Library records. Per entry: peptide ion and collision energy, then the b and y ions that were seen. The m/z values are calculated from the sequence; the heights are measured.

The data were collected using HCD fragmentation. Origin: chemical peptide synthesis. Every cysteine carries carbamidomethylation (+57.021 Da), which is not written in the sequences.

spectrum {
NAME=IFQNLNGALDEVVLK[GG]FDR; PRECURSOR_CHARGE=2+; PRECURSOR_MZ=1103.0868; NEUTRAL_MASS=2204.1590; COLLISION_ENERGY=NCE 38
mass|Abundance|assignment
175.119|709|y1
261.160|360|b2
290.146|170|y2
389.218|250|b3
437.214|420|y3
503.261|270|b4
616.345|120|b5
679.352|470|y4
792.436|539|y5
858.447|60|b8
891.505|529|y6
990.573|440|y7
1119.616|999|y8
1234.643|839|y9
1347.727|829|y10
1418.764|280|y11
1475.785|829|y12
1589.828|789|y13
1702.912|200|y14
1816.955|120|y15
}

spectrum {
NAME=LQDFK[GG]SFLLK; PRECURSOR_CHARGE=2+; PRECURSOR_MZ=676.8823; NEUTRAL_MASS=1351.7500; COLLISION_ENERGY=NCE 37
mass|Abundance|assignment
147.113|759|y1
242.150|569|b2
260.197|749|y2
357.177|440|b3
373.281|320|y3
425.263|30|y6²⁺
498.797|60|y7²⁺
504.245|50|b4
520.349|360|y4
607.381|909|y5
849.519|350|y6
980.484|60|b7
996.588|390|y7
1093.568|110|b8
1111.615|999|y8
1239.673|70|y9
}

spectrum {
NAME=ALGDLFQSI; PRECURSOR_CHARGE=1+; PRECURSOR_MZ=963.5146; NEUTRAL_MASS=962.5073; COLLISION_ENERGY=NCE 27
mass|Abundance|assignment
132.102|100|y1
185.128|180|b2
219.134|50|y2
347.193|360|y3
357.177|999|b4
470.261|769|b5
494.261|330|y4
607.345|70|y5
617.329|989|b6
745.388|599|b7
779.393|110|y7
832.420|400|b8
}

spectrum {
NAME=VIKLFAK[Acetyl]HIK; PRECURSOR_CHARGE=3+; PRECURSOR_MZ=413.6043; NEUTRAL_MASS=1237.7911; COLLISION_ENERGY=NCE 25
mass|Abundance|assignment
147.113|60|y1
213.160|70|b2
260.197|40|y2
319.703|20|y5²⁺
393.237|30|y6²⁺
397.256|40|y3
449.779|100|y7²⁺
454.339|10|b4
490.308|40|b8²⁺
513.827|999|y8²⁺
567.361|60|y4
570.369|649|y9²⁺
638.398|100|y5
785.467|180|y6
898.551|200|y7
}

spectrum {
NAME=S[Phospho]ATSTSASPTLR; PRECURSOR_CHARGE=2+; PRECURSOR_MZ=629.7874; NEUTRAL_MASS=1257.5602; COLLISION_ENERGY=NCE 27
mass|Abundance|assignment
175.119|120|y1
239.043|110|b2
340.090|330|b3
427.122|40|b4
486.303|400|y4
573.336|490|y5
644.373|400|y6
731.405|999|y7
832.452|809|y8
919.484|849|y9
1020.532|120|y10
}

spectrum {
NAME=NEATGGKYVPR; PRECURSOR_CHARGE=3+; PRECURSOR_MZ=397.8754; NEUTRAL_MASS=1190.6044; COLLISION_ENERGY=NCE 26
mass|Abundance|assignment
136.589|60|y2²⁺
175.119|80|y1
186.124|100|y3²⁺
244.093|260|b2
267.655|80|y4²⁺
272.172|999|y2
315.130|40|b3
331.703|50|y5²⁺
360.214|120|y6²⁺
371.240|200|y3
388.724|659|y7²⁺
439.248|829|y8²⁺
474.767|839|y9²⁺
534.303|220|y4
539.288|190|y10²⁺
662.398|10|y5
719.420|20|y6
776.441|50|y7
877.489|10|y8
}

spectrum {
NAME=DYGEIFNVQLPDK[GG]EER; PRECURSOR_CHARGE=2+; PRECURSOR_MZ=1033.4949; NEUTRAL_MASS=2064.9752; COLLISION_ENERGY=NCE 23
mass|Abundance|assignment
175.119|30|y1
279.098|20|b2
304.162|30|y2
336.119|20|b3
433.204|40|y3
465.162|190|b4
578.246|190|b5
675.342|60|y4
725.314|140|b6
744.876|110|y11²⁺
790.369|20|y5
801.418|180|y12²⁺
839.357|110|b7
865.939|30|y13²⁺
887.422|999|y6
894.450|140|y14²⁺
938.425|380|b8
975.981|90|y15²⁺
1000.506|380|y7
1066.484|170|b9
1128.564|579|y8
1179.568|360|b10
1227.633|200|y9
1341.676|230|y10
1488.744|260|y11
1601.828|30|y12
1891.871|10|b15
}

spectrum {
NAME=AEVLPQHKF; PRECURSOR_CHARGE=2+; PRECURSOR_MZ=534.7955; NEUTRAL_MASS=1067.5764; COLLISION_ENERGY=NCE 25
mass|Abundance|assignment
166.086|10|y1
201.087|420|b2
294.181|70|y2
300.155|699|b3
328.679|60|y5²⁺
413.239|150|b4
431.240|70|y3
434.756|240|y7²⁺
452.256|20|b8²⁺
499.277|70|y8²⁺
559.299|20|y4
638.351|30|b6
656.352|999|y5
769.436|290|y6
775.410|40|b7
868.504|210|y7
}

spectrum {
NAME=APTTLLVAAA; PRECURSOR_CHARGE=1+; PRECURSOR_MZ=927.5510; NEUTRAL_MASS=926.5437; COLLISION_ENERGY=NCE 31
mass|Abundance|assignment
169.097|150|b2
270.145|200|b3
371.193|220|b4
484.277|599|b5
597.361|999|b6
696.429|390|b7
767.466|340|b8
838.503|170|b9
}